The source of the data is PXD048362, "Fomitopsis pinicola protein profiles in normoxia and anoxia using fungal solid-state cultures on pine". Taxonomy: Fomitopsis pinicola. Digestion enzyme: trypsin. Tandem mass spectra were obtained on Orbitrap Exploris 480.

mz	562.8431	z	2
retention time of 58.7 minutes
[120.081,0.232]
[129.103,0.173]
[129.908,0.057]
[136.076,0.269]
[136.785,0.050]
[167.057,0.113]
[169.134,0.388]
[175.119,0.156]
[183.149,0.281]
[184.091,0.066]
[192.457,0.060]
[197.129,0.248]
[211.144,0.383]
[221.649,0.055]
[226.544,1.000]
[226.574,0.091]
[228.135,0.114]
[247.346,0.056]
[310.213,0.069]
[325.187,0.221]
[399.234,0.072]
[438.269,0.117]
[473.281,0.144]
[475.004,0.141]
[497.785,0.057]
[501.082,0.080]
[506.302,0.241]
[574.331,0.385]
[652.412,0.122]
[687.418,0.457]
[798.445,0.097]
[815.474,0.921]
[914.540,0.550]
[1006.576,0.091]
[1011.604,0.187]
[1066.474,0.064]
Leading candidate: LPVQLTGLGAR, probability 75% or IPVQLTGLGAR, probability 25%
Peak assignments (best match):
169.13  internal PV-CO
175.12  y1+
183.15  a2+
197.13  internal PV
211.14  b2+
228.14  internal VQ
310.21  b3+
325.19  internal PVQ
399.23  y4-NH3+
438.27  b4+
473.28  y5+
497.79  y10-NH3++
506.30  y10++
574.33  y6+
652.41  b6+
687.42  y7+
798.45  y8-NH3+
815.47  y8+
914.54  y9+
1011.60  y10+